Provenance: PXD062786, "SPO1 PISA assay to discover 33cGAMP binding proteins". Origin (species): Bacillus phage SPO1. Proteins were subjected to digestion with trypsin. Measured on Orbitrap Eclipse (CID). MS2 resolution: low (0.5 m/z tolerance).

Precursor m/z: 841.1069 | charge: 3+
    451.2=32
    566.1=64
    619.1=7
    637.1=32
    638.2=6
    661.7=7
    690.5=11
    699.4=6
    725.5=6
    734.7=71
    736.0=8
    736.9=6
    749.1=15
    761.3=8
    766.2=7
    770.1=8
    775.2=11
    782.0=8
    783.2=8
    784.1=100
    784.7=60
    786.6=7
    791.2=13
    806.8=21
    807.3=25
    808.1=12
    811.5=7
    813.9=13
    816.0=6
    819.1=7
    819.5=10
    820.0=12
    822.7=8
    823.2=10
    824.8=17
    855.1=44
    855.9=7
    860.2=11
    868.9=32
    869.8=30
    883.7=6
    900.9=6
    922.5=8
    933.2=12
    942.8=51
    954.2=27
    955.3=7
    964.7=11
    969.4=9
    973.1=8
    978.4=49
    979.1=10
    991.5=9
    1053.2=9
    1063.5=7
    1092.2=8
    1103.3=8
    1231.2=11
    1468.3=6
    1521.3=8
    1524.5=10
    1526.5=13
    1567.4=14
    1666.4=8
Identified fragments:
451.2	y1 +K(tmtpro)
566.1	y2 +D
637.1	y3 +A
784.1	y4 +M(ox)
855.1	y5 +A
954.2	y6 +V
1053.2	y7 +V
973.1	y16++
807.3	b6
1092.2	b9 +PST
699.4	b12++ +FTG
1468.3	b13 +A
734.7	b13++
1567.4	b14 +V
784.7	b14++
1666.4	b15 +V
942.8	b17++ +AM(ox)
978.4	b18++ +A
619.1	y3-H2O
661.7	b11-H2O++
775.2	b14-H2O++
824.8	b15-H2O++
860.2	b16-H2O++
969.4	b18-H2O++
638.2	y3 M+1
808.1	b6 M+1
855.9	y5 M+1
955.3	y6 M+1
Best candidate: (tmtpro)-SAGGETPSTFTGAVVAM(ox)ADK(tmtpro)
Match confidence: confident
Modifications: a TMTpro tag on the N-terminus, oxidation on M17 and a TMTpro tag on K20
Calculated monoisotopic mass: 2520.3027 Da
Observed mass: 2520.299 Da
Order not fixed by the main ion series: S1-G4, E5-T6, P7-T9, F10-G12